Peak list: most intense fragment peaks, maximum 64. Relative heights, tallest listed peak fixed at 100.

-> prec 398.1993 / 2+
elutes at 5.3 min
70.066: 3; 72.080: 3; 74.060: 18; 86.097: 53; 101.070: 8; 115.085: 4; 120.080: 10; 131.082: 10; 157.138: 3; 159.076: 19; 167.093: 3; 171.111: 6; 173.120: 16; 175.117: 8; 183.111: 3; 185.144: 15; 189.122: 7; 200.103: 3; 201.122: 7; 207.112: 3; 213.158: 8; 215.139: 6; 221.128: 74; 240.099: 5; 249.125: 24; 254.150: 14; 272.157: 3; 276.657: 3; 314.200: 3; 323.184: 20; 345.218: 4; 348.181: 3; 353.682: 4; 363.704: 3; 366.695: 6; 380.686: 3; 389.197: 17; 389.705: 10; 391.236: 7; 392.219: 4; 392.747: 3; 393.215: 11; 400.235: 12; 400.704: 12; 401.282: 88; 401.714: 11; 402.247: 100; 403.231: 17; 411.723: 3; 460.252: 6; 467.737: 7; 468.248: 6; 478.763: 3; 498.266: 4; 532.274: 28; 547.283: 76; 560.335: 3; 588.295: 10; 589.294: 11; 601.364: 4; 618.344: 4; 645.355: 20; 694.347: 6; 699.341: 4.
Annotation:
175.117  y1 +R
345.218  y3 +GL
460.252  y4 +D
547.283  y5 +S
694.347  y6 +F
249.125  b2 +TF
74.060  a1
221.128  a2
389.197  precursor-H2O 2+
86.097  Imm-L/I
120.080  Imm-F
Sequence: TFSDGLR - almost certain
Calculated mass: 794.3923 Da; Precursor mass error: -10.3 ppm; Share of listed intensity explained: 34%; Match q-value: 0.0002; From protein: Enolase (eno, Q88MF9); Organism: Pseudomonas putida; Observed mass: 794.384 Da

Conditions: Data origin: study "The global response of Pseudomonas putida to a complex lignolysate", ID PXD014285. Sampled organism(s): Pseudomonas putida KT2440. The sample: strain: KT2440; material: cell pellet; time: 10 hours. The proteins were cleaved with trypsin. Instrument | 6550 iFunnel Q-TOF LC/MS.